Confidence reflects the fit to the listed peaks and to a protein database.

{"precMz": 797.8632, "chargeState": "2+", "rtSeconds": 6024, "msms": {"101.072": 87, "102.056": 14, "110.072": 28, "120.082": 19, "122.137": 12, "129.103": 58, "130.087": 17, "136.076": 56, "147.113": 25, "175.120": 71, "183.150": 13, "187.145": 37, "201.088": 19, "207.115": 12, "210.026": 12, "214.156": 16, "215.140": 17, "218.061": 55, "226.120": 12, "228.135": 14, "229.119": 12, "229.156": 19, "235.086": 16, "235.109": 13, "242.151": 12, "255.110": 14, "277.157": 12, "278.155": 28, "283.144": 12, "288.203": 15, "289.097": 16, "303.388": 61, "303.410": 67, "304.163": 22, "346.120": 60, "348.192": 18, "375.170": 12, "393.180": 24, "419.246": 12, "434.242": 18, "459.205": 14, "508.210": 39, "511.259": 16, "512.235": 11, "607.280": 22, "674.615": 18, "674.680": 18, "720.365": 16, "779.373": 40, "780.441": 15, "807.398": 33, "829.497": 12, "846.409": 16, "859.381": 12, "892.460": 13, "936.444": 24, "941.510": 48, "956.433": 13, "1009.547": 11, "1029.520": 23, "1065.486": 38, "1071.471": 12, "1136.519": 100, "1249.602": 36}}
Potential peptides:
#1 GC[Carbamidomethyl]QIAEESLVDDMK | almost certain
Modifications: carbamidomethylation on C2 | Error: +6.5 ppm | Backbone bonds with an ion: 12 of 13 | Protein's organism: Drosophila melanogaster | Measured neutral mass: 1593.712 Da | Residues the ladder does not order: G1-C2
Fragment ions: 101.072 is imm(Q) | 102.056 is imm(E) | 129.103 is y1-H2O | 130.087 is y1-NH3 | 147.113 is y1 | 218.061 is b2 | 278.155 is y2 | 346.120 is b3 | 375.170 is y3-H2O | 393.180 is y3 | 459.205 is b4 | 508.210 is y4 | 512.235 is b5-H2O | 607.280 is y5 | 720.365 is y6 | 807.398 is y7 | 936.444 is y8 | 1065.486 is y9 | 1136.519 is y10 | 1249.602 is y11

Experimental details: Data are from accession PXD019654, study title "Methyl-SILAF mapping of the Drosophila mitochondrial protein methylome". Origin (species): Drosophila melanogaster. The protease used was trypsin. Fragmentation | HCD.